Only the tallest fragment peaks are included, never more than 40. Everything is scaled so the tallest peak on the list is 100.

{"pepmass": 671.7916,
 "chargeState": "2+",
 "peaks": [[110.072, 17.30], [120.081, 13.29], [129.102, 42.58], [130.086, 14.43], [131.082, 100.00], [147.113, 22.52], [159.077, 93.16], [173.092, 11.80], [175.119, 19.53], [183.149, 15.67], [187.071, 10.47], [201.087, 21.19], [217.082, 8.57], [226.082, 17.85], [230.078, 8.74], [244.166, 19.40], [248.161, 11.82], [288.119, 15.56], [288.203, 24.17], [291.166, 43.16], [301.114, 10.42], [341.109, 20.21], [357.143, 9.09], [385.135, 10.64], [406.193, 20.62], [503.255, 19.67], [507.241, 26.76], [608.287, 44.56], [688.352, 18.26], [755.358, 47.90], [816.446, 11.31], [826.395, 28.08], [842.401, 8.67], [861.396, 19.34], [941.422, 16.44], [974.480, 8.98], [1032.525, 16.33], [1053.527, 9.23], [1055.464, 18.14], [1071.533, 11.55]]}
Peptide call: SAENDAFTTDGSK
Probability correct: 0.99
Also possible: -
PTMs: none; Elemental formula: C54H83N15O25; Precursor neutral mass: 1341.569 Da
Explained peaks:
immonium F: 120.08
y1-H2O: 129.10
y1-NH3: 130.09
a2: 131.08
y1: 147.11
b2: 159.08
internal AE-CO: 173.09
internal DA: 187.07
internal AE: 201.09
internal TD: 217.08
internal ND: 230.08
b3: 288.12
y3: 291.17
internal NDA: 301.11
b4-NH3: 385.14
y4: 406.19
y5: 507.24
y6: 608.29
y7: 755.36
y8: 826.40
y9: 941.42
y10: 1055.46

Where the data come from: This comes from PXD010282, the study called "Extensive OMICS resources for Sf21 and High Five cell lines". Species listed for the study: Spodoptera frugiperda and Trichoplusia ni. The sample: strain: Sf21; material: cells; extract: tryptic peptides, high pH reversed-phase prefractionated; method: MaxQuant Andromeda peak list, HCD FTMS. The peptides come from proteins digested with trypsin. These are deconvoluted peaks, so an ion of higher charge, the precursor included, can appear at its 1+ m/z.